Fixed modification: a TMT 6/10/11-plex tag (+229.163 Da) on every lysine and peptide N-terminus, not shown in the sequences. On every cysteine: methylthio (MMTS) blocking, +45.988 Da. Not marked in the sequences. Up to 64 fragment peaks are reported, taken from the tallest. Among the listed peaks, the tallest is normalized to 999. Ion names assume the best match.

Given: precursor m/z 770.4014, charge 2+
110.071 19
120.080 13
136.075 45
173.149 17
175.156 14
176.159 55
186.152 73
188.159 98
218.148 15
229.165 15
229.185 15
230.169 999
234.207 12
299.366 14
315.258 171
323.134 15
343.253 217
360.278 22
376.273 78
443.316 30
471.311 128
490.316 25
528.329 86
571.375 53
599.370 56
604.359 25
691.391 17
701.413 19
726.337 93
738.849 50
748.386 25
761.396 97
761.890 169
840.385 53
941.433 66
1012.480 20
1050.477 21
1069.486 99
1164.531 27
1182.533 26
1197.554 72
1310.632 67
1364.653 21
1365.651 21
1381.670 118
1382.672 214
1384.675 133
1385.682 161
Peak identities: 230.169 whole tag, 315.258 a_1, 343.253 b_1, 376.273 y_1, 443.316 a_2, 471.311 b_2, 490.316 y_2, 528.329 b_3, 571.375 a_4, 599.370 b_4, 604.359 y_3, 691.391 y_4, 761.396 precursor-18^2+, 761.890 precursor-17^2+, 840.385 y_5, 941.433 y_6, 1012.480 y_7, 1050.477 b_8, 1069.486 y_8, 1164.531 b_9, 1197.554 y_9
Proposed peptide: LQGATCSNNK
Match confidence: very strong
Modifications: only the fixed ones

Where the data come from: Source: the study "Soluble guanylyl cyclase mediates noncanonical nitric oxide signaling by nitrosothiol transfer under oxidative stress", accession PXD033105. Species in the dataset: Mus musculus and Rattus norvegicus. Digest: trypsin. Acquisition instrument: Q Exactive HF.